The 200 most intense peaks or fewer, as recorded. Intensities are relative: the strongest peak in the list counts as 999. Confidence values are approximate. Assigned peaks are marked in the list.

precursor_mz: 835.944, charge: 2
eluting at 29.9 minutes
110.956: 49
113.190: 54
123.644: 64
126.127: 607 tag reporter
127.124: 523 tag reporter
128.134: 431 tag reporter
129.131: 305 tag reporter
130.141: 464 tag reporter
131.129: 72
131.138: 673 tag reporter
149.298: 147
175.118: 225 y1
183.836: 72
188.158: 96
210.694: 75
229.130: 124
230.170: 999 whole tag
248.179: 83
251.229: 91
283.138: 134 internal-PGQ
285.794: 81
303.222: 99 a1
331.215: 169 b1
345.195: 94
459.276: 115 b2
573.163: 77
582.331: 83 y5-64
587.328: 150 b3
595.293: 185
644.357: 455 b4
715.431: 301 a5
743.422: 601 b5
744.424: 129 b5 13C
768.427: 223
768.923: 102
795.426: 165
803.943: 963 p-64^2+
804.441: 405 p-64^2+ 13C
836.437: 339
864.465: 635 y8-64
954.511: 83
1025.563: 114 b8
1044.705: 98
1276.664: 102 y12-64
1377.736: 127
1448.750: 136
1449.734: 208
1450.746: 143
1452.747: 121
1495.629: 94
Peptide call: [+229.1629]-TQQGVPGQPM[+15.9949]NLR
How sure: almost certain, 99%
Next best: none
Modified residues: a TMT 6/10/11-plex tag on the N-terminus and oxidation on M10
Molecular formula: C67[13C]4H120N21[15N]O22S
Theoretical neutral mass: 1669.8773 Da
Intensity explained: 73%
Backbone bonds with an ion: 7 of 12
Neutral mass: 1669.873 Da

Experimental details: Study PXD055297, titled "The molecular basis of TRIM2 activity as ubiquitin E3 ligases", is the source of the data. Organisms in this study: Homo sapiens and Mus musculus. Conditions of this sample: method: TMT isobaric labelling, high pH reversed-phase fractionation, nanoLC-MS/MS DDA; fraction: fraction 7. The digestion used trypsin. Acquired with HCD fragmentation.